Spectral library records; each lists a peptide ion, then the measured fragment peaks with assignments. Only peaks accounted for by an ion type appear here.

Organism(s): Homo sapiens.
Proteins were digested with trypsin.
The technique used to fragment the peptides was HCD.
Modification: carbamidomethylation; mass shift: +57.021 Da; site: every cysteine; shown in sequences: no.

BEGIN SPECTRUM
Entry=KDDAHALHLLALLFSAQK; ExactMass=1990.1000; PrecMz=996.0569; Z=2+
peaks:
110.072  12.6 [immonium H]
120.081  28.9 [immonium F]
129.102  58.1 [y1-H2O+]
147.113  22.1 [y1+]
200.104  9.6 [int. AQ]
257.159  12.8 [y2-H2O+]
258.144  51.9 [y2-NH3+]
275.170  24.2 [y2+]
342.130  11.5 [b3-NH3+]
346.209  53.7 [y3+]
433.239  99.9 [y4+]
549.247  15.9 [b5-H2O+]
567.251  79.4 [b5+]
580.306  65.2 [y5+]
638.287  86.0 [b6+]
649.867  44.0 [b12++]
693.391  71.3 [y6+]
751.368  100.0 [b7+]
806.477  23.9 [y7+]
814.445  18.4 [b15-H2O++]
816.978  57.6 [y15++]
850.466  15.8 [b16-NH3++]
874.490  51.7 [y16++]
877.508  27.7 [y8+]
888.436  57.8 [b8+]
923.497  28.1 [y17-NH3++]
932.007  21.2 [y17++]
987.051  82.0 [parent-H2O++]
990.600  47.0 [y9+]
1001.518  68.6 [b9+]
1103.697  38.7 [y10+]
1114.601  70.1 [b10+]
1185.631  28.5 [b11+]
1240.736  88.6 [y11+]
1298.708  53.2 [b12+]
1353.833  64.7 [y12+]
1411.795  52.1 [b13+]
END SPECTRUM
Chance of being right: 0.99

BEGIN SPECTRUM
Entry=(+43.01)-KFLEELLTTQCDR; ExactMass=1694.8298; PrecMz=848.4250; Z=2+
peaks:
120.081  27.0 [immonium F]
144.113  14.7 [a1+]
175.119  48.2 [y1+]
215.139  18.1 [int. LT]
225.124  7.8 [int. LE-H2O]
243.135  28.6 [int. LE]
259.093  8.2 [int. EE]
291.181  29.0 [a2+]
302.150  47.0 [b2-NH3+]
319.177  25.7 [b2+]
372.177  18.1 [int. LEE]
415.236  19.2 [b3-NH3+]
432.263  8.2 [b3+]
561.303  11.7 [b4+]
578.237  15.3 [y4+]
673.322  13.4 [b5-NH3+]
679.284  30.4 [y5+]
780.330  88.7 [y6+]
893.416  79.7 [y7+]
1006.500  59.0 [y8+]
1135.539  68.6 [y9+]
1246.578  23.9 [y10-H2O+]
1264.587  95.9 [y10+]
1377.667  100.0 [y11+]
1524.735  26.0 [y12+]
END SPECTRUM
Chance of being right: 0.99

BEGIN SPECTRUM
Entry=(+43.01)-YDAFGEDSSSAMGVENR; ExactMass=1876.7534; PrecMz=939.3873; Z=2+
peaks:
136.076  19.2 [immonium Y]
175.119  6.7 [y1+]
179.082  10.6 [a1+]
205.098  11.9 [int. FG]
207.078  9.5 [b1+]
276.135  10.4 [int. AFG]
289.162  21.2 [y2+]
322.104  87.6 [b2+]
334.141  8.4 [int. DAF]
365.146  9.9 [a3+]
393.141  99.8 [b3+]
400.192  5.2 [y3-H2O+]
401.182  5.5 [y3-NH3+]
418.203  51.7 [y3+]
449.171  7.5 [int. FGED]
517.274  27.6 [y4+]
540.205  17.2 [b4+]
574.297  47.7 [y5+]
597.231  10.0 [b5+]
705.334  36.8 [y6+]
776.370  20.4 [y7+]
863.407  30.3 [y8+]
950.443  32.4 [y9+]
1037.481  47.1 [y10+]
1152.500  58.8 [y11+]
1281.545  11.0 [y12+]
1338.559  100.0 [y13+]
1485.625  22.9 [y14+]
END SPECTRUM
Chance of being right: 0.99